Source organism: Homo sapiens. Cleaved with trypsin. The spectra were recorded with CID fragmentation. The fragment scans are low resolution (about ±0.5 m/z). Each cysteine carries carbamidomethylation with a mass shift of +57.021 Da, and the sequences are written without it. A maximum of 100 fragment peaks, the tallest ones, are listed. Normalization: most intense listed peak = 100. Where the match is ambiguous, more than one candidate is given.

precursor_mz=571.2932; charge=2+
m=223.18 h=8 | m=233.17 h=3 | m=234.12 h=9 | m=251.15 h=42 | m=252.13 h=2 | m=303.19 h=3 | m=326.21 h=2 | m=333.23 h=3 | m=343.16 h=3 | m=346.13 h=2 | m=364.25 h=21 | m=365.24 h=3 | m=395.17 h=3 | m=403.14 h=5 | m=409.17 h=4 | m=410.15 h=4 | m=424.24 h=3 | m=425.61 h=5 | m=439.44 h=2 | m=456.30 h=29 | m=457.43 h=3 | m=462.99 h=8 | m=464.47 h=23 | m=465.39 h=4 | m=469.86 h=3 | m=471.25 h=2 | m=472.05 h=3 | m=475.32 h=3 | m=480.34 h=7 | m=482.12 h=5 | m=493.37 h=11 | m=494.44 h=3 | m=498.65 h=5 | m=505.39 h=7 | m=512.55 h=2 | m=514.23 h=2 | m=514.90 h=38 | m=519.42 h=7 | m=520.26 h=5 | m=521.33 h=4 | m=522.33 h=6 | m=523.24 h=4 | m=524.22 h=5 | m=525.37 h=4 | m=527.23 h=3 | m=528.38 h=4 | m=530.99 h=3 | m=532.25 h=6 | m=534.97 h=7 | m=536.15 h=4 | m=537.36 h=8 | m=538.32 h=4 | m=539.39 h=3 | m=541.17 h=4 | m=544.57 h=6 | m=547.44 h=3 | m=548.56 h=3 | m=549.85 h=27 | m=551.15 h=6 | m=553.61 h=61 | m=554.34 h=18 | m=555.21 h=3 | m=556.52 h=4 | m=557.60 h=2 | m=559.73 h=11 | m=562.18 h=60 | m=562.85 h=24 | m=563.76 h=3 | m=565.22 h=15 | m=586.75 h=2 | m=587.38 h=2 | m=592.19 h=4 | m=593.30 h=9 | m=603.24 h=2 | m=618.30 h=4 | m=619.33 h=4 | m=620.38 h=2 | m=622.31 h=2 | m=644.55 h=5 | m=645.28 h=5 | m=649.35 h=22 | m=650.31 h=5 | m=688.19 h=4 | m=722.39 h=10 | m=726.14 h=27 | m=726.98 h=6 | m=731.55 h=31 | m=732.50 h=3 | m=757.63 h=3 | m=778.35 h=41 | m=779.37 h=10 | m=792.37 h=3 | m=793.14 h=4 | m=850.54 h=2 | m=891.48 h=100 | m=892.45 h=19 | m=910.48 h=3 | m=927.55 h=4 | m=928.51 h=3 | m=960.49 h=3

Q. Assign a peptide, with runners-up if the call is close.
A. LHLEGSCLGR (0.99)

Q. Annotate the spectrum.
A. 649.35 is y6, 778.35 is y7, 891.48 is y8, 514.90 is y9²⁺, 251.15 is b2, 364.25 is b3, 493.37 is b4, 910.48 is b8, 233.17 is b2-H2O, 234.12 is b2-NH3, 475.32 is b4-H2O, 619.33 is b6-H2O, 223.18 is a2, 562.18 is precursor-H2O²⁺, 365.24 is b3 M+1, 494.44 is b4 M+1, 650.31 is y6 M+1

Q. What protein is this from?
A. Insulin-like growth factor-binding protein complex acid labile subunit (IGFALS, P35858), residues 391 to 400.

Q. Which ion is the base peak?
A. That's y8 at m/z 891.48, in other words the last 8 residues (LEGSCLGR), charge 1+.

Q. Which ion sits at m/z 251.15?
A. At m/z 251.15 the ion is b2, which denotes the first 2 residues (LH), charge 1+.